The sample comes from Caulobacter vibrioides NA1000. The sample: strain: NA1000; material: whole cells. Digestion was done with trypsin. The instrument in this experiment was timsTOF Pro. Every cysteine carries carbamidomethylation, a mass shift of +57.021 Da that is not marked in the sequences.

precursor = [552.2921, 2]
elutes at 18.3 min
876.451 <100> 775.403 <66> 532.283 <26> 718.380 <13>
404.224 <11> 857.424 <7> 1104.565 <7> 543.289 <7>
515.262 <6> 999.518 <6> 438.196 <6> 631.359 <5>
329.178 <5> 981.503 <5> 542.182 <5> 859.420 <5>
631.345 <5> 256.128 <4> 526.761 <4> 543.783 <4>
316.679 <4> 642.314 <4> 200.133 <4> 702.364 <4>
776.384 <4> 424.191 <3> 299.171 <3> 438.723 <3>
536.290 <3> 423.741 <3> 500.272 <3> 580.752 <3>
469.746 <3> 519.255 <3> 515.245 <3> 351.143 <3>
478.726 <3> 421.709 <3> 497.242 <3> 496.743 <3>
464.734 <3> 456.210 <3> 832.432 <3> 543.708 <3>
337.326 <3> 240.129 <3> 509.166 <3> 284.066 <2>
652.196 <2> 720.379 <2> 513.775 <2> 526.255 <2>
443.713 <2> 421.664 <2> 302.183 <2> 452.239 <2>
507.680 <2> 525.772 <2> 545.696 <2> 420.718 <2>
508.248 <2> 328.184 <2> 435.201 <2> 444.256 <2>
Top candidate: NLTGSVQTQR
How sure: near certain
PTMs: none
Formula: C44H78N16O17
Calculated monoisotopic mass: 1102.5731 Da
Share of listed intensity explained: 57%
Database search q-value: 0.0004
Source protein: Beta-barrel porin type 2 (CCNA_00162, A0A0H3C3X1)
Precursor neutral mass: 1102.570 Da
Peptide ends: one end was not made by the enzyme
Residues whose order the peaks leave open: N1-L2, S5-V6, T8-R10
Explained peaks:
876.451 <100>(y8) 775.403 <66>(y7) 532.283 <26>(y4) 718.380 <13>(y6)
404.224 <11>(y3) 857.424 <7>(unknown) 1104.565 <7>(unknown) 543.289 <7>(precursor-H2O²⁺)
515.262 <6>(unknown) 999.518 <6>(unknown) 438.196 <6>(unknown) 631.359 <5>(unknown)
329.178 <5>(b3) 981.503 <5>(unknown) 542.182 <5>(unknown) 859.420 <5>(y8-NH3)
631.345 <5>(unknown) 256.128 <4>(unknown) 526.761 <4>(unknown) 543.783 <4>(precursor-NH3²⁺)
316.679 <4>(unknown) 642.314 <4>(unknown) 200.133 <4>(unknown) 702.364 <4>(unknown)
776.384 <4>(unknown) 424.191 <3>(unknown) 299.171 <3>(unknown) 438.723 <3>(unknown)
536.290 <3>(unknown) 423.741 <3>(unknown) 500.272 <3>(unknown) 580.752 <3>(unknown)
469.746 <3>(unknown) 519.255 <3>(unknown) 515.245 <3>(unknown) 351.143 <3>(unknown)
478.726 <3>(unknown) 421.709 <3>(unknown) 497.242 <3>(unknown) 496.743 <3>(unknown)
464.734 <3>(unknown) 456.210 <3>(b5-NH3) 832.432 <3>(unknown) 543.708 <3>(unknown)
337.326 <3>(unknown) 240.129 <3>(unknown) 509.166 <3>(unknown) 284.066 <2>(unknown)
652.196 <2>(unknown) 720.379 <2>(unknown) 513.775 <2>(unknown) 526.255 <2>(unknown)
443.713 <2>(unknown) 421.664 <2>(unknown) 302.183 <2>(unknown) 452.239 <2>(unknown)
507.680 <2>(unknown) 525.772 <2>(unknown) 545.696 <2>(unknown) 420.718 <2>(unknown)
508.248 <2>(unknown) 328.184 <2>(unknown) 435.201 <2>(unknown) 444.256 <2>(unknown)